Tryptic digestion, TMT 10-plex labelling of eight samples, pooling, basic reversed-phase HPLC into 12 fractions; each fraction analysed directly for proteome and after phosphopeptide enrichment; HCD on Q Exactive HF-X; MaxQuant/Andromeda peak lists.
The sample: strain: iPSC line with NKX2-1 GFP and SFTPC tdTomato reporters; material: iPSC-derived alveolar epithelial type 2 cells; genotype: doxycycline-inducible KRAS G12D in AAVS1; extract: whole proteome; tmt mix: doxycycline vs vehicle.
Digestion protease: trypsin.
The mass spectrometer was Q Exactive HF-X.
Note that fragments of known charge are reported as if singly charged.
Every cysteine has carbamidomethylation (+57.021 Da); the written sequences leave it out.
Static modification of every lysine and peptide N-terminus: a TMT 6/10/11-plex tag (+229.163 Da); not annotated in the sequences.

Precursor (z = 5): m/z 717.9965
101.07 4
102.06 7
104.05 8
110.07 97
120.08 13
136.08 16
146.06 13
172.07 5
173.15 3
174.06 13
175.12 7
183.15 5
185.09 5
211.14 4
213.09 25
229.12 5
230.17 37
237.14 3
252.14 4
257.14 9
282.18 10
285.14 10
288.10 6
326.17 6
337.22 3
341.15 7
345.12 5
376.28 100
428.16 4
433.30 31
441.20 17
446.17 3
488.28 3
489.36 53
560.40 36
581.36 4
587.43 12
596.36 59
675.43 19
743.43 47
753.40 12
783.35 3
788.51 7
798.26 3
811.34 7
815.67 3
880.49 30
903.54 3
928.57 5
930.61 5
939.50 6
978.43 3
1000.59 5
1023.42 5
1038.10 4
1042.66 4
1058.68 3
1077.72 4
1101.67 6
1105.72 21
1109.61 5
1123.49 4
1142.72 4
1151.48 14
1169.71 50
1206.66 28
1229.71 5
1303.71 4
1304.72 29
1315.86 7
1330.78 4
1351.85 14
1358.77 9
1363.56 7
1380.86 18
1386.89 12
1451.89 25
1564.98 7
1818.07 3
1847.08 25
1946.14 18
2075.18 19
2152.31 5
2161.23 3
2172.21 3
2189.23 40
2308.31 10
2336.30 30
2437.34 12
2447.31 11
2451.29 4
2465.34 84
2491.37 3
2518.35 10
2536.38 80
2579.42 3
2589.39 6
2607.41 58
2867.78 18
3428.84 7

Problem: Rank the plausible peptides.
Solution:
1. LKTEGNEQMKVENFEAAVHFYGK (confidence 0.99)

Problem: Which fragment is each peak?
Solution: Q immonium at 101.07 | E immonium at 102.06 | M immonium at 104.05 | H immonium at 110.07 | F immonium at 120.08 | Y immonium at 136.08 | int. GN at 172.07 | int. VE at 229.12 | cleaved tag at 230.17 | int. VH at 237.14 | int. HF-CO at 257.14 | int. HF at 285.14 | y1 at 376.28 | y2 at 433.30 | y3 at 596.36 | y4 at 743.43 | y5 at 880.49 | b4 at 930.61 | b12^2 at 1038.10 | b6 at 1101.67 | a8 at 1330.78 | b8 at 1358.77 | b10 at 1847.08 | b11 at 1946.14 | b12 at 2075.18 | a13 at 2161.23 | b13-NH3 at 2172.21 | b13 at 2189.23 | a14 at 2308.31 | b14 at 2336.30 | a15 at 2437.34 | b15-H2O at 2447.31 | b15 at 2465.34 | b16-H2O at 2518.35 | b16 at 2536.38 | a17 at 2579.42 | b17-H2O at 2589.39 | b17 at 2607.41

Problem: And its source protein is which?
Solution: Small glutamine-rich tetratricopeptide repeat-containing protein alpha (SGTA, O43765), residues 94 to 116.

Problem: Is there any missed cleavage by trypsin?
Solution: The missed-cleavage count is 2, with no cut after K2 and K10.